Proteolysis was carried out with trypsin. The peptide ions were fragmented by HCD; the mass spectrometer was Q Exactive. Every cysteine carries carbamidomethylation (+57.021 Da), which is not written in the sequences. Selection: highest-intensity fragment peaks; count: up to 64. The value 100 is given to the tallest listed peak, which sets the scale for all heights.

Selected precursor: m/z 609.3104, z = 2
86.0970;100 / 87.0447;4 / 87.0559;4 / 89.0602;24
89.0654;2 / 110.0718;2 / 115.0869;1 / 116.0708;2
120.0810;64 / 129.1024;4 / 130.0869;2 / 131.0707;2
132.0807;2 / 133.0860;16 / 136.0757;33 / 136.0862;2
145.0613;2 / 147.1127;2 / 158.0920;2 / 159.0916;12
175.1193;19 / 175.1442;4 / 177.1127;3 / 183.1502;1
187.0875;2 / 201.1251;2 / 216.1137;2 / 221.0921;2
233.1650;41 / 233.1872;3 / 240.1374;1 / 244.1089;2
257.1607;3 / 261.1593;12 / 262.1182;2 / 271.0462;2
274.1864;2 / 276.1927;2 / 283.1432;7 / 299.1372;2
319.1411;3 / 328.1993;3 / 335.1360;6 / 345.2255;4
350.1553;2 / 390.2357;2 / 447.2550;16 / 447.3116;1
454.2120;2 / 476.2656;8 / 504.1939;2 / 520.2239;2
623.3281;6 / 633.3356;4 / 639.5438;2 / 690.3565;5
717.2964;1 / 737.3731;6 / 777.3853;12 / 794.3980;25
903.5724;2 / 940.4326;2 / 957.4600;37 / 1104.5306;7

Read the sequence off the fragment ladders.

With a charge of 2+, the precursor at m/z 609.3104 amounts to 1216.606 Da as a neutral molecule.

y series, read from the C-terminus, starting from water plus a proton (19.018):
y1 175.1193: +156.1015 = R
y2 274.1864: +99.0671 = V
y3 345.2255: +71.0391 = A
y4 476.2656: +131.0401 = M
y5 623.3281: +147.0625 = F
y6 737.3731: +114.0450 = N
y7 794.3980: +57.0249 = G
y8 957.4600: +163.0620 = Y
y9 1104.5306: +147.0706 = F
Interval from the last y ion to the full peptide (MH+): 113.08 = L/I

The match is IFYGNFMAVR (calculated mass 1216.606 Da). The mass differences alone cannot distinguish L from I.

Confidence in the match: 0.99
Labelled peaks: imm(L/I) = 86.10, imm(F) = 120.08, a2 = 233.17, y8 = 957.46, imm(Y) = 136.08, y7 = 794.40, y1 = 175.12, b2 = 261.16, y4 = 476.27, y9 = 1104.53, y6 = 737.37, internal YGN = 335.14, y5 = 623.33, y3 = 345.23, imm(N) = 87.06, y3-NH3 = 328.20, internal GNF = 319.14, y2-NH3 = 257.16, y2 = 274.19, internal YG = 221.09, y8-NH3 = 940.43, y1-NH3 = 158.09, internal NF = 262.12, internal FMA = 350.16